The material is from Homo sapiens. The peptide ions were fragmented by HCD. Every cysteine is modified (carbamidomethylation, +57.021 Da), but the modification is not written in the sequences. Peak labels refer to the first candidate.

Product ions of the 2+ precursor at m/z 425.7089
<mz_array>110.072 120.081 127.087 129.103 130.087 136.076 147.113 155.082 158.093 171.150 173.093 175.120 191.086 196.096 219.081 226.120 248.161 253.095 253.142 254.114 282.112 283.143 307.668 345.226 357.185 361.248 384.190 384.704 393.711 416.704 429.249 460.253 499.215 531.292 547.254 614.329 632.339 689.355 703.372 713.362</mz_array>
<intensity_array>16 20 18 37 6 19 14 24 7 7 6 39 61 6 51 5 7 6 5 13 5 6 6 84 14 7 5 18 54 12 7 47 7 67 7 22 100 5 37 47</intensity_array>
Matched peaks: 175.120 is y1 +R | 345.226 is y3 +GL | 460.253 is y4 +D | 531.292 is y5 +A | 632.339 is y6 +T | 703.372 is y7 +A | 219.081 is b2 +M[+15.9949]A | 158.093 is y1-NH3 | 614.329 is y6-H2O | 307.668 is y6-H2O²⁺ | 155.082 is b2-CH4SO | 499.215 is b6-CH4SO | 191.086 is a2 | 393.711 is prec-CH4SO²⁺ | 416.704 is prec-H2O²⁺ | 173.093 is int(AT)
Candidate peptides:
#1 M[+15.9949]ATADGLR [0.99]
Modifications: oxidation on M1
Calculated mass: 849.4015 Da
Share of listed intensity explained: 68%
Bonds covered: 6 of 7
From protein: Neutral alpha-glucosidase AB (GANAB, Q14697)
Organism: Homo sapiens
Order taken from the database: G6-L7